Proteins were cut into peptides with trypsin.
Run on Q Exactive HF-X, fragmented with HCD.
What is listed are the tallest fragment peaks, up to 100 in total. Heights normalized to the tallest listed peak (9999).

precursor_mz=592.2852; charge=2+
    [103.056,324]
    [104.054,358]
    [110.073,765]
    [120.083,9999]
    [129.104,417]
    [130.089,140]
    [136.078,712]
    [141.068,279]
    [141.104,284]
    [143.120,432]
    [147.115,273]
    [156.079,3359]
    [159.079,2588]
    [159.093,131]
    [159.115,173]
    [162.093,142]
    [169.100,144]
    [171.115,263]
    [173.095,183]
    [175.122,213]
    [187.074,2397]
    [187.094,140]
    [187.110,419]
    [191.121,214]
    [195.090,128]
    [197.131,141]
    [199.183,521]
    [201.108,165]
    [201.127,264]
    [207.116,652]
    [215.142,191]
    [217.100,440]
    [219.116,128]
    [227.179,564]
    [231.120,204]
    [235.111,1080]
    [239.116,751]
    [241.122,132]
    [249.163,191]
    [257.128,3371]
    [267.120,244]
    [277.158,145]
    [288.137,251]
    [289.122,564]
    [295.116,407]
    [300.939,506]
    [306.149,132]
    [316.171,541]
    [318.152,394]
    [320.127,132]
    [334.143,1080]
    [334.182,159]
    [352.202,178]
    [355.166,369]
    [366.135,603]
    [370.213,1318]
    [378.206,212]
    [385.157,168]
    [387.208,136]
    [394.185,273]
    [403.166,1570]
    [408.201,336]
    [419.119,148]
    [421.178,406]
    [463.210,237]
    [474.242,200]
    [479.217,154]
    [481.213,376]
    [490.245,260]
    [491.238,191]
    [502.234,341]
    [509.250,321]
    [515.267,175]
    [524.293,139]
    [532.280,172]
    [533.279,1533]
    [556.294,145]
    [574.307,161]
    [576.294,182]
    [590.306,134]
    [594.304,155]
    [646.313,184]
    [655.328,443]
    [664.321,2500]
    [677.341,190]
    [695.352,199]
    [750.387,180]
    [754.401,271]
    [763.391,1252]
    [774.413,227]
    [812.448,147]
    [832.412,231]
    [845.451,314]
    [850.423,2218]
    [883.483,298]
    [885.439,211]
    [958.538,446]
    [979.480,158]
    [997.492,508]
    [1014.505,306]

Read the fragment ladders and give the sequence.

The neutral mass of the precursor (m/z 592.2852, 2+) is 1182.556 Da.

y ions read from the C-terminal end; the starting point is water plus a proton (19.018):
y1 156.079: +137.061 = H
y2 257.128: +101.049 = T
y3 370.213: +113.085 = L/I
y4 533.279: +163.066 = Y
y5 664.321: +131.042 = M
y6 763.391: +99.070 = V
y7 850.423: +87.032 = S
y8 997.492: +147.069 = F
The whole peptide (MH+) lies 186.07 above the last y ion, matching possibly W, or A + D, or E + G

Take a proton (1.007) as the start and read the b series from the N-terminus:
b 187.074: +186.067 = possibly W, or A + D, or E + G
b 334.143: +147.069 = F
b 421.178: +87.035 = S

Reading, N- to C-terminus: [186.067]FSVMYLTH (unresolved stretches are given as masses). L = Leu or Ile.

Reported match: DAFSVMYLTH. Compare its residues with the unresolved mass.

186.067: DA, 186.064 by calculation
The whole peptide comes to 1182.538 Da, against 1182.556 measured.

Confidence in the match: 99%
Assignments:
m/z 120.083: immonium F
m/z 257.128: y2
m/z 156.079: y1
m/z 159.079: a2
m/z 664.321: y5
m/z 187.074: b2
m/z 850.423: y7
m/z 403.166: b4-H2O
m/z 533.279: y4
m/z 370.213: y3
m/z 763.391: y6
m/z 235.111: FS internal
m/z 334.143: b3
m/z 110.073: immonium H
m/z 239.116: y2-H2O
m/z 136.078: immonium Y
m/z 207.116: FS-CO internal
m/z 316.171: FSV-H2O internal
m/z 997.492: y8
m/z 217.100: FS-H2O internal
m/z 187.110: SV internal
m/z 295.116: MY internal
m/z 421.178: b4
m/z 318.152: SVM internal
m/z 104.054: immonium M
m/z 502.234: b5-H2O
m/z 408.201: MYL internal
m/z 509.250: MYLT internal
m/z 394.185: VMY internal
m/z 490.245: y8-H2O^2
m/z 267.120: MY-CO internal
m/z 832.412: y7-H2O
m/z 191.121: AF-CO internal
m/z 378.206: YLT internal
m/z 231.120: VM internal
m/z 249.163: YL-CO internal
m/z 215.142: LT internal
m/z 646.313: y5-H2O
m/z 352.202: y3-H2O
m/z 515.267: y4-H2O
m/z 159.115: SV-CO internal
m/z 334.182: FSV internal
m/z 979.480: y8-H2O
m/z 277.158: YL internal
m/z 169.100: SV-H2O internal
m/z 197.131: LT-H2O internal
m/z 306.149: a3
m/z 219.116: AF internal